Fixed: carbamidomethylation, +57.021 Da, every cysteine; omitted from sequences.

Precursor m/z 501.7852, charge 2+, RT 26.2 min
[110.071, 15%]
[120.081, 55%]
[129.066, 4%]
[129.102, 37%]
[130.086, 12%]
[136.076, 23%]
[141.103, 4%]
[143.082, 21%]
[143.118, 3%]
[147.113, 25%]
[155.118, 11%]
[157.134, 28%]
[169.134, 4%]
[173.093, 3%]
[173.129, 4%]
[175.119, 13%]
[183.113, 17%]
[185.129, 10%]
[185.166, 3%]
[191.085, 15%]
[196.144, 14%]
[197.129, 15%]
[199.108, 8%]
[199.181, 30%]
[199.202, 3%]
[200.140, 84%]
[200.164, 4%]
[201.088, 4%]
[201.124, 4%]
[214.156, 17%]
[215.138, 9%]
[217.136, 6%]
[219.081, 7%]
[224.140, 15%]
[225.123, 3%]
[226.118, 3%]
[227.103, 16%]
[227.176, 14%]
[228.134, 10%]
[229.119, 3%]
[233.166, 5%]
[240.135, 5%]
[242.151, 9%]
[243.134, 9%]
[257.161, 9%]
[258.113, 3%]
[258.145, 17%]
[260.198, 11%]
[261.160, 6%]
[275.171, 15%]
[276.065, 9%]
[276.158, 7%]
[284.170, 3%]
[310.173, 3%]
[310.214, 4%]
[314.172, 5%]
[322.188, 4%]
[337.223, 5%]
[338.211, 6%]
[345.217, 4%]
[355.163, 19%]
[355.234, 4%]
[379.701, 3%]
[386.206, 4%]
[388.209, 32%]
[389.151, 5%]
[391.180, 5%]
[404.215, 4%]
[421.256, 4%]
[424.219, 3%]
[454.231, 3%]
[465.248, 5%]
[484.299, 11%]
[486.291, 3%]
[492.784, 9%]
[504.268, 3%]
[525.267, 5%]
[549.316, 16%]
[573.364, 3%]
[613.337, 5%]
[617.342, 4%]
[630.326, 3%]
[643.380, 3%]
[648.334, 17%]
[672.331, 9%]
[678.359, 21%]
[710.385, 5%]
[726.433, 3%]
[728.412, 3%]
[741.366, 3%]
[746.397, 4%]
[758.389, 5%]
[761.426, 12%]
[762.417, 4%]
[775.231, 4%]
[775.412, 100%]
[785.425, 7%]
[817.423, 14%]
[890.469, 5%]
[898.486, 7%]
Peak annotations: 147.113 y1; 275.171 y2; 404.215 y3; 648.334 y5; 761.426 y6; 242.151 b2; 355.234 b3; 728.412 b6; 129.102 y1-H2O; 130.086 y1-NH3; 257.161 y2-H2O; 258.145 y2-NH3; 386.206 y3-H2O; 630.326 y5-H2O; 224.140 b2-H2O; 225.123 b2-NH3; 337.223 b3-H2O; 338.211 b3-NH3; 484.299 b4-H2O; 710.385 b6-H2O; 214.156 a2; 492.784 precursor-H2O++; 355.163 internal PEQ; 120.081 imm. F
Peptide: QLIFPEQK (0.99)
PTMs: none
Theoretical neutral mass: 1001.5546 Da
Precursor error: +1.3 ppm
Residues the ladder does not order: Q1-L2, F4-P5
Apparently also in the isolation window: NLPEQVFR (2+), giving 175.119 y1; 228.134 b2; 322.188 y2; 421.256 y3; 454.231 b4; 549.316 y4; 678.359 y5; 775.412 y6

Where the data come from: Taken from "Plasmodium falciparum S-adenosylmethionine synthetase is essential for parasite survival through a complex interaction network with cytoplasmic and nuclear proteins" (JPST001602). Sample conditions: organism: Plasmodium falciparum; strain: NF54; extract: streptavidin pull-down of biotinylated proteins; method: nanoLC-MS/MS Orbitrap Exploris 480 DDA positive mode. Peptides were generated by digestion with trypsin. MS2 fragmentation method: HCD.